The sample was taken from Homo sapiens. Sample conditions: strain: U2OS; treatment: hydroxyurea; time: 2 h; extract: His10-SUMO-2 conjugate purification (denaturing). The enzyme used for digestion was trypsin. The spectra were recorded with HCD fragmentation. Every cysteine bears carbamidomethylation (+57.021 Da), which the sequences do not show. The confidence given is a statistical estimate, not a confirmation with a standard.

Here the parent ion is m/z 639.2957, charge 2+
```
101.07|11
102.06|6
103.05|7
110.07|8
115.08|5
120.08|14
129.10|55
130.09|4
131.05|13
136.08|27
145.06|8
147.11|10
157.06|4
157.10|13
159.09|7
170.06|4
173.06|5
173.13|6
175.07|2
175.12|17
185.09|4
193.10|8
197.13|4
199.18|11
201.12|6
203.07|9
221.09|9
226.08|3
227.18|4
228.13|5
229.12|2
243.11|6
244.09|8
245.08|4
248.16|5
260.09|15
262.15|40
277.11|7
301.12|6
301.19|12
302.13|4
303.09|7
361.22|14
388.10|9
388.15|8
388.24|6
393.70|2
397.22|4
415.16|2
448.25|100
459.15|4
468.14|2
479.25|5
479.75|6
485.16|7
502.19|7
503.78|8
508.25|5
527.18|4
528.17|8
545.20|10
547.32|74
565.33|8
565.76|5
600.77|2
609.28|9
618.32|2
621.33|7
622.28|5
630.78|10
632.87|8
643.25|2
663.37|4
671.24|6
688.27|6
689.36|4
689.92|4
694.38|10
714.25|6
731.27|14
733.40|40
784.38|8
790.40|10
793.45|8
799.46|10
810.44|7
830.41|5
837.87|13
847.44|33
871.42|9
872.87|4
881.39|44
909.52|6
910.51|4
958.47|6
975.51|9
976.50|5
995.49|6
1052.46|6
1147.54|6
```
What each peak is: y4 at 448.25 | y5 at 547.32 | y2 at 262.15 | y6 at 733.40 | y7 at 847.44 | y1 at 175.12 | b6 at 731.27 | y3 at 361.22 | b1 at 131.05 | Imm-Q at 101.07 | b5 at 545.20 | precursor-NH3²⁺ at 630.78 | y8 at 975.51 | internal GD-CO at 145.06 | internal DQ at 244.09 | b5-NH3 at 528.17 | a1 at 103.05 | b3 at 303.09 | Imm-W at 159.09 | y10 at 1147.54 | internal GDQ at 301.12 | internal QN at 243.11 | b6-NH3 at 714.25 | y8-NH3²⁺ at 479.75 | y10-NH3²⁺ at 565.76 | internal GD at 173.06 | y8-H2O²⁺ at 479.25 | b2-H2O at 170.06 | b5-H2O at 527.18 | internal GDQN at 415.16
Assignment: [Carbamyl]-SGDQNWVSVSR [almost certain, 99%]
PTMs: carbamylation on the N-terminus
Chemical formula: C52H80N18O20
Precursor mass error: -2.2 ppm
Species: Homo sapiens
Residues whose order the peaks leave open: G2-D3